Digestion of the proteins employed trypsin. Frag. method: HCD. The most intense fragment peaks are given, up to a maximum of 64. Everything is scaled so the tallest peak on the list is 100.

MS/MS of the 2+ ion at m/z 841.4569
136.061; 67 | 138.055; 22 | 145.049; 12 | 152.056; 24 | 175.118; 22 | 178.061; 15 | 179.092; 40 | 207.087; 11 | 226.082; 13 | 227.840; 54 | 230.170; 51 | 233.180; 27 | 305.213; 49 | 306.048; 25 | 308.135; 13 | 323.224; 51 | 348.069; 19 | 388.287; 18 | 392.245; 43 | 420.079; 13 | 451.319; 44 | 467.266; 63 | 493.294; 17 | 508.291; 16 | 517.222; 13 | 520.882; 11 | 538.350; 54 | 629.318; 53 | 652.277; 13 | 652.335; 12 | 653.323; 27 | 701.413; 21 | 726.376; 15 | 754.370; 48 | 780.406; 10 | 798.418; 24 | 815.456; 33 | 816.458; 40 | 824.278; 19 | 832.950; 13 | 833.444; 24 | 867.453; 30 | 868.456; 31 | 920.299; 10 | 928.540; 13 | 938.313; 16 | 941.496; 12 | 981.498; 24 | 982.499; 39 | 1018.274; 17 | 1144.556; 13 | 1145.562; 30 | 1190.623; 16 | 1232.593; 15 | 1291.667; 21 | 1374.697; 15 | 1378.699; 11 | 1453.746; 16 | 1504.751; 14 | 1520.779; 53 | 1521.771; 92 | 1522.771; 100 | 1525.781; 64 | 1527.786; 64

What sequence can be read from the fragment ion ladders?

The precursor at m/z 841.4569, charge 2+, has a neutral mass of 1680.899 Da.

The y ladder begins at 19.018 (water plus a proton) and is read from the C-terminus:
y1 451.319: +432.301 = K(+304.21)
y2 538.350: +87.031 = S
y3 701.413: +163.063 = Y
y4 815.456: +114.043 = N
y5 928.540: +113.084 = L/I
Remainder from the last y ion to MH+: 753.37 = a gap, not read here

Reading from the N-terminal end, the b series starts at a proton (1.007):
b1 392.245: +391.238 = S with the terminal +304.21
b2 493.294: +101.049 = T
b3 653.323: +160.029 = C(+57.02)
b4 754.370: +101.047 = T
b5 867.453: +113.083 = L/I
b6 981.498: +114.045 = N
b7 1144.556: +163.058 = Y
Between the last b ion and the whole peptide (MH+ - H2O): 519.34 = perhaps K(+304.21) + S (order unknown)

The match is [+304.2071]-STC[+57.0215]TINYSK[+304.2071] (calculated mass 1680.900 Da). These steps cannot tell L from I.

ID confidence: 99%
Peak labels: y(2) 538.350, tag ion 305.213, b(4) 754.370, y(1) 451.319, b(1) 392.245, y(4) 815.456, b(5) M+1 868.456, b(5) 867.453, b(3) 653.323, b(6) 981.498, y(3) 701.413, b(2) 493.294, a(4) 726.376, y(5) 928.540, b(7) 1144.556